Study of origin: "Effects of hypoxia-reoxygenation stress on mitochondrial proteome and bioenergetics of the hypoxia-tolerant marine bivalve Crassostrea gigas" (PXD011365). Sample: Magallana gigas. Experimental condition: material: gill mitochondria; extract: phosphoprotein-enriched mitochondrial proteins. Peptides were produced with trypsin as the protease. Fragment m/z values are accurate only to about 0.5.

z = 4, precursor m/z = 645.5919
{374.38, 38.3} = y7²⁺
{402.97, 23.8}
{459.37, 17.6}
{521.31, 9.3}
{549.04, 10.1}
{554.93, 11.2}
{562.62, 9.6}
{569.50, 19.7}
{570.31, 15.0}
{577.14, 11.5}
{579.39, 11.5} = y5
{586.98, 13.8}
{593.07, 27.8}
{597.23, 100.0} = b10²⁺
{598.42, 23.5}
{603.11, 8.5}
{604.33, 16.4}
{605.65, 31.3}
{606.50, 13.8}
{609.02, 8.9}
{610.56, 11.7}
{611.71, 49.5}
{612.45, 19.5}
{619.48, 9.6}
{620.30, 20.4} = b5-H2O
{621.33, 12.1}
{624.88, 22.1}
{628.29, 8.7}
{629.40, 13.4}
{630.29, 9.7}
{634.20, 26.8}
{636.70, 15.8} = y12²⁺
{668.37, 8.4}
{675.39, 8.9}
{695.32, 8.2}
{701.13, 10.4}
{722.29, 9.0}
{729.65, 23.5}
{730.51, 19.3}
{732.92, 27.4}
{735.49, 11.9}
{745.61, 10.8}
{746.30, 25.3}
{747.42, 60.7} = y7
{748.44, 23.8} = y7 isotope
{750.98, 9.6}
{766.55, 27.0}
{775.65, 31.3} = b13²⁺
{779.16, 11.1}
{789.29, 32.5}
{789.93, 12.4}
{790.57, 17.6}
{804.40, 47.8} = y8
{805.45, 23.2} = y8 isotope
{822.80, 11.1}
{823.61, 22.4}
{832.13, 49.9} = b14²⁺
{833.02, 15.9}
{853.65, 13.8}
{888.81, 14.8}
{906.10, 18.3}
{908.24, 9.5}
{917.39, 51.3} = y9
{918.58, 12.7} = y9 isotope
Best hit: EFVYVSQDPKDQLLLGPAYATPK
Confidence: good
Mods: none; Chemical formula: C120H183N27O36; Error: +2.6 ppm; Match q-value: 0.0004